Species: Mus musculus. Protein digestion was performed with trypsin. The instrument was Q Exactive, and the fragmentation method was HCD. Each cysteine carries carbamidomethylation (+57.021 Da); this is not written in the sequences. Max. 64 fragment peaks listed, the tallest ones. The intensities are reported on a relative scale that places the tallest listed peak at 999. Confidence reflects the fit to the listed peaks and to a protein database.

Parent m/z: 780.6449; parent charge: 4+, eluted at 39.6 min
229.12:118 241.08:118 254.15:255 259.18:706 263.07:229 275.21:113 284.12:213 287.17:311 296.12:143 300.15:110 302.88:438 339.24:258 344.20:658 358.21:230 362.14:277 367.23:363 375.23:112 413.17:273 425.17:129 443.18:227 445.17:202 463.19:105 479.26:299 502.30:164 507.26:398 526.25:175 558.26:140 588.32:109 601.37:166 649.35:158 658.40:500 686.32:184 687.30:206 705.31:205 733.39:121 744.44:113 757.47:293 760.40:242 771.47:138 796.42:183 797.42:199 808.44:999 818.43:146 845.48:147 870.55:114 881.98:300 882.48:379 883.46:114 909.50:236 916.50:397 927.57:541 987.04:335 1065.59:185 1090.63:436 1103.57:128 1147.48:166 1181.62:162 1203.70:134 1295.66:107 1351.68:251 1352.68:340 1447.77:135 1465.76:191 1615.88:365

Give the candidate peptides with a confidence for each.
M(+15.99)DVTIEPSEEPLFPADELYGIVGANLKR - 99%

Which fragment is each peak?
263.07 (b2), 284.12 (internal PAD), 358.21 (internal PLF), 362.14 (b3), 413.17 (internal PADE), 443.18 (internal EPSE), 445.17 (b4-H2O), 463.19 (b4), 526.25 (internal PADEL), 558.26 (b5-H2O), 588.32 (y16+++), 601.37 (y5), 658.40 (y6), 687.30 (b6-H2O), 705.31 (b6), 757.47 (y7), 808.44 (y15++), 870.55 (y8), 881.98 (y16++), 882.48 (y16++ iso1), 927.57 (y9), 987.04 (y18++), 1090.63 (y10), 1147.48 (b10), 1203.70 (y11), 1447.77 (y13), 1615.88 (y15)

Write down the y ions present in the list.
y5, y6, y7, y8, y9, y10, y11, y13, y15, y16 and y18.

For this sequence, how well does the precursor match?
We calculate m/z 780.6456, so the error is -0.9 ppm.

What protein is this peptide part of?
Methylcrotonoyl-CoA carboxylase beta chain, mitochondrial (Mccc2, Q3ULD5), residues 300 to 327.

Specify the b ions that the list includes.
b2, b3, b4, b6 and b10.